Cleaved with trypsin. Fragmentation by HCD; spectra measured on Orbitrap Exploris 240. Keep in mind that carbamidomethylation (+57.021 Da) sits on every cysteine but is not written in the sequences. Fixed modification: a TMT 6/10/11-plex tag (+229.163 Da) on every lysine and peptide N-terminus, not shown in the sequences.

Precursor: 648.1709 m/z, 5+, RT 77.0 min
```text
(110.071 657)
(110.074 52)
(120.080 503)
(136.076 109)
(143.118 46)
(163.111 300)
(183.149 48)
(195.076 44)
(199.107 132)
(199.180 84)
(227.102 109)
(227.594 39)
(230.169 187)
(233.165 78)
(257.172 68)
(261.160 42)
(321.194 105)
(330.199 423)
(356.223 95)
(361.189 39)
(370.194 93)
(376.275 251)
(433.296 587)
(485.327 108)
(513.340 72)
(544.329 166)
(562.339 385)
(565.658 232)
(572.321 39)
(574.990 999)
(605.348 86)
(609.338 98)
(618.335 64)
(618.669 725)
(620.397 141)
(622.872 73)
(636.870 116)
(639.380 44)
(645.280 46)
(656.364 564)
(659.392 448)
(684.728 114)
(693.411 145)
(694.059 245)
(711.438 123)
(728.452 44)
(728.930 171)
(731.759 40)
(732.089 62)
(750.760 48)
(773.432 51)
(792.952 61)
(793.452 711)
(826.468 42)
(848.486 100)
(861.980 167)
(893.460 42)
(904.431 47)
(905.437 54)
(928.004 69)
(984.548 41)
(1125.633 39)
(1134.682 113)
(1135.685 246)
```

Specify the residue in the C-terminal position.
That is lysine (K).

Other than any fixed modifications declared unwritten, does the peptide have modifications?
The answer is no.

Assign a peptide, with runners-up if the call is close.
{"LAKEEGWLAEHMLILGITNPEGK": 0.99}

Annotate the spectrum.
574.99: b11^3; 618.67: b12^3; 793.45: b10^2; 110.07: imm. H; 433.30: y2; 656.36: b13^3; 659.39: y4; 330.20: y4^2; 562.34: y3; 376.28: y1; 694.06: b14^3; 230.17: whole tag; 728.93: b9^2; 861.98: b11^2; 544.33: y3-H2O; 693.41: b8^2; 199.11: internal PE-CO; 636.87: b7^2; 227.10: internal PE; 321.19: y4-H2O^2; 732.09: b15^3+i; 773.43: y5; 750.76: b16^3; 826.47: y13^2; 731.76: b15^3; 1125.63: b16^2

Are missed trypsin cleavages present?
Yes: after K3 (1 in all).

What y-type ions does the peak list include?
y1, y2, y3, y4, y5 and y13.